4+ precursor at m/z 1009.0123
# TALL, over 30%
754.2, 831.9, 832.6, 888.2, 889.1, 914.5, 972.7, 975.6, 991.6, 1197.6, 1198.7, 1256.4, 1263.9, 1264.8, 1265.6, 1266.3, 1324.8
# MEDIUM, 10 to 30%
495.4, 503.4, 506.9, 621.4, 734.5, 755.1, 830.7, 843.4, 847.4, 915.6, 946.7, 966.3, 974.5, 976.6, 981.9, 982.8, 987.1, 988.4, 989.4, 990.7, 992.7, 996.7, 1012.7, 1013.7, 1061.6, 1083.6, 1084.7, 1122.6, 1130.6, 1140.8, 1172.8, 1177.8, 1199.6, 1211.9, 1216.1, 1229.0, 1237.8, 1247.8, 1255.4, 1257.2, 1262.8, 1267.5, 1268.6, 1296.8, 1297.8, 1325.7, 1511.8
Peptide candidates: {"LTAGEM[+31.9898]QGGC[+57.0215]FTISSIGGLGTTHFAPIVNAPEVAILGVSK": "35%"}
Marked peaks: [(754.2, "y15(2+)"), (1263.9, "b25(2+)"), (1197.6, "y12"), (1198.7, "y12+i"), (1083.6, "y11"), (1229.0, "b24(2+)"), (1012.7, "y10"), (1084.7, "y11+i"), (1296.8, "y13"), (1297.8, "y13+i"), (506.9, "y10(2+)"), (503.4, "y5")]

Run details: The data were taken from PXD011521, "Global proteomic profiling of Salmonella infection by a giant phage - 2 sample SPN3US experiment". Digest: trypsin. The mass spectrometer was LTQ Orbitrap Velos. Fragments were measured at unit resolution, so match them within 0.5 m/z.